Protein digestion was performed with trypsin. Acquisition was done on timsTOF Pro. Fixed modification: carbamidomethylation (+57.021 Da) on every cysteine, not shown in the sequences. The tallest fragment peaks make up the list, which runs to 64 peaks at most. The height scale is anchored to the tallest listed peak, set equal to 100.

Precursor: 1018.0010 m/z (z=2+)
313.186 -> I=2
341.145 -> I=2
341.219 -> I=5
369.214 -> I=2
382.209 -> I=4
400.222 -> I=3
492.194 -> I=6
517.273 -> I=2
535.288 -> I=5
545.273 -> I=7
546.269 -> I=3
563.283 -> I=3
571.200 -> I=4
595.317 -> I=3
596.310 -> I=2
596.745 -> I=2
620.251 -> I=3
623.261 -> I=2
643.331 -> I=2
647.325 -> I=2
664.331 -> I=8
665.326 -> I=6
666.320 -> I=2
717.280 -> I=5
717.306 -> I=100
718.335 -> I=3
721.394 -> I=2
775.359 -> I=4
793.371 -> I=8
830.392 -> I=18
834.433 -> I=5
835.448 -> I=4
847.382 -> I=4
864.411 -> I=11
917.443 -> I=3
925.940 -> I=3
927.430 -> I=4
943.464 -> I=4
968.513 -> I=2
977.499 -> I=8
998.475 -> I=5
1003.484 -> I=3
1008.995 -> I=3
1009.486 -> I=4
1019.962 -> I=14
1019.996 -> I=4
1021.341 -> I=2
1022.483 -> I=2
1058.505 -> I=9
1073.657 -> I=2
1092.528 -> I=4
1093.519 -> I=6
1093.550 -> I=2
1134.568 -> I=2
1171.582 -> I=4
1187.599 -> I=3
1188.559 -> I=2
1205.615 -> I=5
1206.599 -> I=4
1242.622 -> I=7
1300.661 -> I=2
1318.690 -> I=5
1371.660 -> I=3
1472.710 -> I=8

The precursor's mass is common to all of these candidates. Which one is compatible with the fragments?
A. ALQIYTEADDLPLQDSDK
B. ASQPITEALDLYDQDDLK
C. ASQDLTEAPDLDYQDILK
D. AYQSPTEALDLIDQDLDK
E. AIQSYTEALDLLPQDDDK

E - AIQSYTEALDLLPQDDDK.

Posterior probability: 0.99
Marked peaks: b3 = 313.186, int PQD = 341.145, b4-H2O = 382.209, b4 = 400.222, y4 = 492.194, a5 = 535.288, b5-H2O = 545.273, b5 = 563.283, int PQDDD = 571.200, y5 = 620.251, b6 = 664.331, y6 = 717.306, b7-H2O = 775.359, b7 = 793.371, y7 = 830.392, b8-NH3 = 847.382, b8 = 864.411, y16++ = 925.940, y8 = 943.464, b9 = 977.499, precursor-H2O++ = 1008.995, precursor-NH3++ = 1009.486, y9 = 1058.505, b10 = 1092.528, y10 = 1171.582, b11-H2O = 1187.599, b11-NH3 = 1188.559, b11 = 1205.615, y11 = 1242.622, b12-H2O = 1300.661, b12 = 1318.690, y12 = 1371.660, y13 = 1472.710